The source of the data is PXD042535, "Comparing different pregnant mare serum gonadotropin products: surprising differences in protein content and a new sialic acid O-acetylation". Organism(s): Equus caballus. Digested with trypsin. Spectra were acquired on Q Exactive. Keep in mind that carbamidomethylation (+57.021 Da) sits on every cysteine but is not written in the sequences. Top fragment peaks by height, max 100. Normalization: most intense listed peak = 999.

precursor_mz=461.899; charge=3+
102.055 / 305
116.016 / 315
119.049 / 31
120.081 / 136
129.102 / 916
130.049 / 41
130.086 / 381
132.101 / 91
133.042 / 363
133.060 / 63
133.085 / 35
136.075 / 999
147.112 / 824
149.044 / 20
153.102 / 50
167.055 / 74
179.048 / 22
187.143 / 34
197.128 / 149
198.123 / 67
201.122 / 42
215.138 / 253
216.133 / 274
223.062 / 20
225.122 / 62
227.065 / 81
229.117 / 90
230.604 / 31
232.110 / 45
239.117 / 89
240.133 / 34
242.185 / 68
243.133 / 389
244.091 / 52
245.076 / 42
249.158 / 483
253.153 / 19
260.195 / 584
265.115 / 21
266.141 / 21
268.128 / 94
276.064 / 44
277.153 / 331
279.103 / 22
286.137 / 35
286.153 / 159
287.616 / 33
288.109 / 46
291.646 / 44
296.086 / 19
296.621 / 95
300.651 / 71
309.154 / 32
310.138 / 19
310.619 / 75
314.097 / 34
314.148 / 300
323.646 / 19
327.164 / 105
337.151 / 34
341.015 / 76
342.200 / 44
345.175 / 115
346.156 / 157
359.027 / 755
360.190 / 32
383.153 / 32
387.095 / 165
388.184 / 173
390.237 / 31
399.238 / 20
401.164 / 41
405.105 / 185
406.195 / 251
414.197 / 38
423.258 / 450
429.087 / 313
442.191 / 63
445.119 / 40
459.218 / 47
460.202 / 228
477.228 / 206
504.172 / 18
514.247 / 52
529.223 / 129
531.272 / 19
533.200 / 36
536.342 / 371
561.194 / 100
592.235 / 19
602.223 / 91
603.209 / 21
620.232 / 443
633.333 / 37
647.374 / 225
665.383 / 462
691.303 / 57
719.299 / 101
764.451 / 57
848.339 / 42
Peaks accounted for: 136.075 -> Imm-Y, 129.102 -> y1-H2O, 147.112 -> y1, 260.195 -> y2, 249.158 -> internal IY-CO, 665.383 -> y5, 423.258 -> y3, 620.232 -> b5, 243.133 -> internal EI, 130.086 -> y1-NH3, 536.342 -> y4, 133.042 -> Imm-C(cam), 277.153 -> internal IY, 102.055 -> Imm-E, 216.133 -> b2, 215.138 -> internal EI-CO, 406.195 -> internal EIY, 460.202 -> b4, 647.374 -> y5-H2O, 405.105 -> internal EDC, 388.184 -> internal EIY-H2O, 387.095 -> internal EDC-H2O, 345.175 -> b3, 327.164 -> b3-H2O, 719.299 -> b6, 602.223 -> b5-H2O, 229.117 -> internal VE, 227.065 -> internal ED-H2O, 310.619 -> b5++, 242.185 -> y2-H2O, 198.123 -> b2-H2O, 442.191 -> b4-H2O, 225.122 -> internal EI-H2O, 764.451 -> y6, 691.303 -> a6, 342.200 -> internal VEI, 276.064 -> internal DC, 245.076 -> internal ED, 848.339 -> b7, 201.122 -> internal VE-CO, 533.200 -> internal KEDC, 230.604 -> b4++, 390.237 -> internal IYI, 603.209 -> b5-NH3, 592.235 -> a5, 504.172 -> internal EDCV
Top hit: SKEDCVEIYIK
Posterior probability: 0.99
Modified residues: only the fixed ones; Molecular formula: C60H98N14O21S; Calculated mass: 1382.6752 Da; Neutral mass: 1382.675 Da; Order not fixed by the main ion series: S1-K2